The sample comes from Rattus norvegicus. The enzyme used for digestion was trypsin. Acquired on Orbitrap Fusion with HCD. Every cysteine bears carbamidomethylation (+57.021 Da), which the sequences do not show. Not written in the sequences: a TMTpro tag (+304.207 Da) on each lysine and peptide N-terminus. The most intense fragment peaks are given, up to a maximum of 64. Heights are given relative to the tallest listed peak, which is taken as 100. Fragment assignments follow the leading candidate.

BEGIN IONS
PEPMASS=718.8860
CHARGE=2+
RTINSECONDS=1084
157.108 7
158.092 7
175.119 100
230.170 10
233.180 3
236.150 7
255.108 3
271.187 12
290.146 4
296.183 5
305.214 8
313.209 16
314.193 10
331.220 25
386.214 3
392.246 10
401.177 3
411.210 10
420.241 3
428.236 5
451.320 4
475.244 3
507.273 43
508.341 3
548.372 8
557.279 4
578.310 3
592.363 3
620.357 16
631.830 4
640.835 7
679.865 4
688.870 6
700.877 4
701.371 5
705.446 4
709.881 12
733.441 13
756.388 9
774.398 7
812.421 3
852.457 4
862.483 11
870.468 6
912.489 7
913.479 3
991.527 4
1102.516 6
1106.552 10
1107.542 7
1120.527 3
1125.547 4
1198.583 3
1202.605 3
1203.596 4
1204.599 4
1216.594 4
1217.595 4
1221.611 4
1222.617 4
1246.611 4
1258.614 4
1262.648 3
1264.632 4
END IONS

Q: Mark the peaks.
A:
y1	175.119
y2	331.220
b1	392.246
b2	507.273
b3	620.357
b4	733.441
b5	862.483
b6	991.527
b7	1106.552
b8	1262.648
b8^2	631.830
y1-H2O	157.108
y1-NH3	158.092
y2-H2O	313.209
y2-NH3	314.193
y3-H2O	428.236
y4-H2O	557.279
y7-H2O	912.489
y7-NH3	913.479
a3	592.363
a4	705.446
prec-H2O^2	709.881
internal-EDR	401.177
cleaved tag	305.214

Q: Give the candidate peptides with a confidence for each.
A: SDLLEEDRR 0.99

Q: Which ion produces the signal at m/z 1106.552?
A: The signal at m/z 1106.552 corresponds to b7, namely the first 7 residues (SDLLEED), charge 1+.